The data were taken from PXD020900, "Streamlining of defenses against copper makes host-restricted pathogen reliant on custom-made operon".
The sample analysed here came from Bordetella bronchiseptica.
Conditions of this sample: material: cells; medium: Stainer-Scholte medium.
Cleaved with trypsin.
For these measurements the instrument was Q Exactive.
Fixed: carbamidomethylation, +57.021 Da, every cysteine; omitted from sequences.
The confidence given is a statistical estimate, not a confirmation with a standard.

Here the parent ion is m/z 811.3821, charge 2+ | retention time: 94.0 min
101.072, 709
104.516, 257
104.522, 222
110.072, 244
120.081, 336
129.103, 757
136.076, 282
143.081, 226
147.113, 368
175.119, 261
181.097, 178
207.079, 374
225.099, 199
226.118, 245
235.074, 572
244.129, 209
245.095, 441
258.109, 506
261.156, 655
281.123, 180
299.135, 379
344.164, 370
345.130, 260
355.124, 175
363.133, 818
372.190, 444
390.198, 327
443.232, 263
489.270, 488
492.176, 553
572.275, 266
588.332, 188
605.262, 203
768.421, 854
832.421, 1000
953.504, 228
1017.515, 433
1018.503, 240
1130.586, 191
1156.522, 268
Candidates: {"M[Oxidation]SQELGQPM[Oxidation]VVENK": "almost certain"}
Modifications: oxidation on M1 and oxidation on M9
Chemical formula: C66H112N18O25S2
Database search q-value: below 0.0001
Protein match: Tripartite tricarboxylate transporter family receptor (L490_3873, A0ABR4RAC9)
Taxon: Bordetella bronchiseptica
Measured neutral mass: 1620.750 Da
Explained peaks: y1 at 147.113, y2 at 261.156, y3 at 390.198, y4 at 489.270, y5 at 588.332, y7 at 832.421, y10 at 1130.586, b2 at 235.074, b3 at 363.133, b4 at 492.176, b5 at 605.262, y1-H2O at 129.103, y2-NH3 at 244.129, y3-H2O at 372.190, y7-CH4SO at 768.421, y9-CH4SO at 953.504, b3-CH4SO at 299.135, a2 at 207.079, internal QP at 226.118, internal PM[Oxidation] at 245.095, internal QE at 258.109, internal PM[Oxidation]V at 344.164, internal PM[Oxidation]VV at 443.232, internal PM[Oxidation]VVE at 572.275, imm(Q) at 101.072